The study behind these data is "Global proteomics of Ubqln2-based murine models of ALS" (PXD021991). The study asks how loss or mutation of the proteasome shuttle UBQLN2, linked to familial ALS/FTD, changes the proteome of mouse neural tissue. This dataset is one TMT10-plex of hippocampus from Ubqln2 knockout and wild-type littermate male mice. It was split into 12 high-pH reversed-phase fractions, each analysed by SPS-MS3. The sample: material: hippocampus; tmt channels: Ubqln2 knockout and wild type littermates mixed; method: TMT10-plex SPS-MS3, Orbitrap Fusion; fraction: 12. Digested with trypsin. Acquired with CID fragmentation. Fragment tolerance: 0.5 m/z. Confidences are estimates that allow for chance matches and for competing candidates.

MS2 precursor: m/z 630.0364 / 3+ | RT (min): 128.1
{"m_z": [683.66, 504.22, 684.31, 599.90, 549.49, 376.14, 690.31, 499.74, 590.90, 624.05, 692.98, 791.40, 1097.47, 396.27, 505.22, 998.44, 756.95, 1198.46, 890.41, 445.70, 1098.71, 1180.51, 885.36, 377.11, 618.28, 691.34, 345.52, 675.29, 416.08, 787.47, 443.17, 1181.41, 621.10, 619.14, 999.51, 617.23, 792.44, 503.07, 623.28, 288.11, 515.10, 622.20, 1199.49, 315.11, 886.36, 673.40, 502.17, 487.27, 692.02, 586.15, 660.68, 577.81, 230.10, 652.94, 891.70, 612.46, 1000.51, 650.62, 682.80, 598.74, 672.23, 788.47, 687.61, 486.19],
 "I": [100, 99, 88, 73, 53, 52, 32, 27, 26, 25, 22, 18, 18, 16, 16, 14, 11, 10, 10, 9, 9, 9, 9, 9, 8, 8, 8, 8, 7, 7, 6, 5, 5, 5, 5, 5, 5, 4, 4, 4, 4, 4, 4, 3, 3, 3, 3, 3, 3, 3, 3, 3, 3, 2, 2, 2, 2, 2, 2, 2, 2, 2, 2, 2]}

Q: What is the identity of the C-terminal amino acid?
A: Residue: lysine (K).

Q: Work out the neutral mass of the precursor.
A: Taking the proton mass 1.00728 off the m/z and then multiplying by 3 gives 1887.087 Da.

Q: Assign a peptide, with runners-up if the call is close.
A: [TMT6plex]-M[Oxidation]PTAAAPIISSVQK[TMT6plex]
Match probability: 0.95

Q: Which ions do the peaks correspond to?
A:
m/z 683.66: b(12)-18^2+
m/z 504.22: y(2)
m/z 599.90: b(10)^2+
m/z 376.14: y(1)
m/z 690.31: y(4)
m/z 499.74: b(8)^2+
m/z 590.90: b(10)-18^2+
m/z 624.05: prec-18^3+
m/z 692.98: b(12)^2+
m/z 505.22: y(2) isotope
m/z 998.44: b(8)
m/z 756.95: b(13)^2+
m/z 1198.46: b(10)
m/z 890.41: y(6)
m/z 445.70: y(6)^2+
m/z 1180.51: b(10)-18
m/z 885.36: b(7)
m/z 618.28: a(4)
m/z 691.34: y(4) isotope
m/z 345.52: y(4)^2+
m/z 443.17: b(7)^2+
m/z 1181.41: b(10)-18 isotope
m/z 999.51: b(8) isotope
m/z 1199.49: b(10) isotope
m/z 886.36: b(7) isotope
m/z 502.17: y(7)^2+
m/z 487.27: y(2)-17
m/z 672.23: y(4)-18
m/z 486.19: y(2)-18

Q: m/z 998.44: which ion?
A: m/z 998.44: b(8), the first 8 residues (MPTAAAPI), charge 1+.